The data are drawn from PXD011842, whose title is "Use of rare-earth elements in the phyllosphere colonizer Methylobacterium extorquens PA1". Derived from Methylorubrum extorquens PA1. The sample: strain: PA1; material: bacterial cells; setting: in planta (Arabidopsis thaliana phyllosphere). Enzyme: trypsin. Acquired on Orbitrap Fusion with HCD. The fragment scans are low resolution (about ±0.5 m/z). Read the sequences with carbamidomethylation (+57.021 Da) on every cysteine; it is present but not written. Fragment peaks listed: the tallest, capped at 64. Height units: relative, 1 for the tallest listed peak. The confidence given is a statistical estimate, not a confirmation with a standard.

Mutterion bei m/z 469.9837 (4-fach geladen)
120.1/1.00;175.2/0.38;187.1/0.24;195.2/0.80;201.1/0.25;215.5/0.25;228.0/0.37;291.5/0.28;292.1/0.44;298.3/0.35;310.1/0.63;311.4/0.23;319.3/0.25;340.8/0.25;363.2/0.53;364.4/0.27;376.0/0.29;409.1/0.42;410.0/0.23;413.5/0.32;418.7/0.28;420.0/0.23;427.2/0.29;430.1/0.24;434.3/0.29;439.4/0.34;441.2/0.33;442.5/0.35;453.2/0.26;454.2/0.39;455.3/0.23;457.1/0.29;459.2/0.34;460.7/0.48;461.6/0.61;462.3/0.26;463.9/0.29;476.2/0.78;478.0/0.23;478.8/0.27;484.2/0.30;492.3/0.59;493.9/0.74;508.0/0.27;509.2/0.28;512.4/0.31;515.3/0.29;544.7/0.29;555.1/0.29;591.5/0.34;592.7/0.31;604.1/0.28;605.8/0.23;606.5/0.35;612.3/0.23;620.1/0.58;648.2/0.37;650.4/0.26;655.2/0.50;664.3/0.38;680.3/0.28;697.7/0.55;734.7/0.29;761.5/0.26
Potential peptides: {"RAPEPPIHGPEGFEGMR": 0.99}
Modified residues: none
Formula: C82H125N25O24S
Calculated mass: 1875.9050 Da
Mass error: +0.4 ppm
Bonds covered: 11 of 16
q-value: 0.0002
Protein: Methionine aminopeptidase (map, A0A1S1P462)
Protein positions: 14-30
Taxon: Methylorubrum extorquens
Observed mass: 1875.906 Da
Order not shown by the fragments: R1-A2, P3-E4, H8-G9, P10-E11, G15-M16
Ion assignments: 175.2 -> y1 +R | 363.2 -> y3 +GM | 492.3 -> y4 +E | 461.6 -> y8 2+ | 664.3 -> y12 2+ | 228.0 -> b2 +RA | 454.2 -> b4 +PE | 648.2 -> b6 +PP | 761.5 -> b7 +I | 591.5 -> b11 2+ | 620.1 -> b12 2+ +G | 120.1 -> imm. F